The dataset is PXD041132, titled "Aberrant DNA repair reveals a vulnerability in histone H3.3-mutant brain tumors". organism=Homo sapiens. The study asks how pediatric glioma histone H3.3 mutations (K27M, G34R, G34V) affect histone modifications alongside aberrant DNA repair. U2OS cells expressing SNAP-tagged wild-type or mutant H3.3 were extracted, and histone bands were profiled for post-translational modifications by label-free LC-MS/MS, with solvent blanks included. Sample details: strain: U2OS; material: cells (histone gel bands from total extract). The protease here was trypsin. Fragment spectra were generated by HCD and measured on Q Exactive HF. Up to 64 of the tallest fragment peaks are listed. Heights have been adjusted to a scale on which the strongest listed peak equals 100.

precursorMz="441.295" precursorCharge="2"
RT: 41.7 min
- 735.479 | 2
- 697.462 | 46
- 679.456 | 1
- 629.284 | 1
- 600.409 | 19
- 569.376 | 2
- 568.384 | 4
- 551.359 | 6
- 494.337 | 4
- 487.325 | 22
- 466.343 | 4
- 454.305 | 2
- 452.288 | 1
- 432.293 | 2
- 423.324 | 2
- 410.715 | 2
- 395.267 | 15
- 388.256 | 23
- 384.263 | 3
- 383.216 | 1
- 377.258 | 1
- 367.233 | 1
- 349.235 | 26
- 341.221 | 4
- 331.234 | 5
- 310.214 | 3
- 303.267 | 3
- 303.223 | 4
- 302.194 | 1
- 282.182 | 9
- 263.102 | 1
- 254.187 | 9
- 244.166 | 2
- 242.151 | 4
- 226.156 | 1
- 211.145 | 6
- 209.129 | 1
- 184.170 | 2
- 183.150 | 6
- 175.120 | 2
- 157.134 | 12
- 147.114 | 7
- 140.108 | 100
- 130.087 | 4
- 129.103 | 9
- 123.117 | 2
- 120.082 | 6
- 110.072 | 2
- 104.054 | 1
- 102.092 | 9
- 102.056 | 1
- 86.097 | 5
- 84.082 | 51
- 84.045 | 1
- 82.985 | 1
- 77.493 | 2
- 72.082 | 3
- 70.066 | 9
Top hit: K[+56.0262]PLVGK[+56.0262]K
How sure: toss-up
Other possibilities: [+56.0262]-KPLVGK[+56.0262]K [toss-up]
Protein match: Large ribosomal subunit protein uL4 (RPL4, P36578)
Location: 394-400
Species: Homo sapiens
Observed mass: 880.575 Da
Peaks accounted for, assuming the first: 147.114: y1, 331.234: y2, 388.256: y3, 487.325: y4, 244.166: y4²⁺, 600.409: y5, 697.462: y6, 349.235: y6²⁺, 282.182: b2, 395.267: b3, 494.337: b4, 551.359: b5, 735.479: b6, 129.103: y1-H2O, 130.087: y1-NH3, 377.258: b3-H2O, 157.134: a1, 254.187: a2, 466.343: a4, 432.293: p-H2O²⁺, 183.150: int. PL-CO, 211.145: int. PL, 242.151: int. GK[+56.0262], 310.214: int. PLV, 341.221: int. VGK[+56.0262], 367.233: int. PLVG, 454.305: int. LVGK[+56.0262], 70.066: immonium P, 72.082: immonium V, 84.082: immonium K-NH3, 86.097: immonium L/I